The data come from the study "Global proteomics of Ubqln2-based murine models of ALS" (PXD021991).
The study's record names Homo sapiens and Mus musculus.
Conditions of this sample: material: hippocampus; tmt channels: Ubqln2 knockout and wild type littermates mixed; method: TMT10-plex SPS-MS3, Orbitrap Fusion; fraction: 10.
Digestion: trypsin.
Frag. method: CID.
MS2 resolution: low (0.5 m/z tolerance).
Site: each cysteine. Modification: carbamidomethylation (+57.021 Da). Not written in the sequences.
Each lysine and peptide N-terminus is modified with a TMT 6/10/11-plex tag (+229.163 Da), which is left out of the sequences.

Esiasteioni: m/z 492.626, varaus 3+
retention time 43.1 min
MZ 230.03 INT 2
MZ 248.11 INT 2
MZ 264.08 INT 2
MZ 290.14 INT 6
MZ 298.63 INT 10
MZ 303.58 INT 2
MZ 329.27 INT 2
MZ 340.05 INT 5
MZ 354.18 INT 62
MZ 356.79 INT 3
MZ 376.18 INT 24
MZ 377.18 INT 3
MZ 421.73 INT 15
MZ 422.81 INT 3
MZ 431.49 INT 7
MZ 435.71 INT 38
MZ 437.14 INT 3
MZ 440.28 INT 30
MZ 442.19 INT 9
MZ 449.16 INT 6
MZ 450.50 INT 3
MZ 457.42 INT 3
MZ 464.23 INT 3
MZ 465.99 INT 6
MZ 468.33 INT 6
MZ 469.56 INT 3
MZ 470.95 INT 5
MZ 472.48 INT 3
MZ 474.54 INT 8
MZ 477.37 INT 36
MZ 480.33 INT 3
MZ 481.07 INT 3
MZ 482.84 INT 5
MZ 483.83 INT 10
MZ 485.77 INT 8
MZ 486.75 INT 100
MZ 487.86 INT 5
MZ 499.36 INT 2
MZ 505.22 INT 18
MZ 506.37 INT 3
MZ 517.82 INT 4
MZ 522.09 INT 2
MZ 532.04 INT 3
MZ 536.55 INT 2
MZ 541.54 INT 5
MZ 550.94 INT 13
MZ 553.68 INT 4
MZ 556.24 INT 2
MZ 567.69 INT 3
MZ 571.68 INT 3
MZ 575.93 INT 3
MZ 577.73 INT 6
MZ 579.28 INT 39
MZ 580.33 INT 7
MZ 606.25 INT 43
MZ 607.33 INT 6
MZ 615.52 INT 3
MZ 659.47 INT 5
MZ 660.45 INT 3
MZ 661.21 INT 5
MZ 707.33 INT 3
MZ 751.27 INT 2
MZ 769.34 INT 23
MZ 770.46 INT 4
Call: VIHQYTEK, high, 99%
Modifications: only the fixed ones
Backbone bonds with an ion: 6 of 7
Source protein: Cytochrome P450 4X1 (Cyp4x1, Q6A152)
Position in protein: 253-260
Interpreted peaks: 376.18: y1, 505.22: y2, 606.25: y3, 769.34: y4, 449.16: y5^2, 442.19: b2, 579.28: b3, 707.33: b4, 354.18: b4^2, 435.71: b5^2, 550.94: b7^2, 440.28: y5-18^2, 477.37: b6-18^2, 377.18: y1 13C, 506.37: y2 13C, 580.33: b3 13C, 607.33: y3 13C, 770.46: y4 13C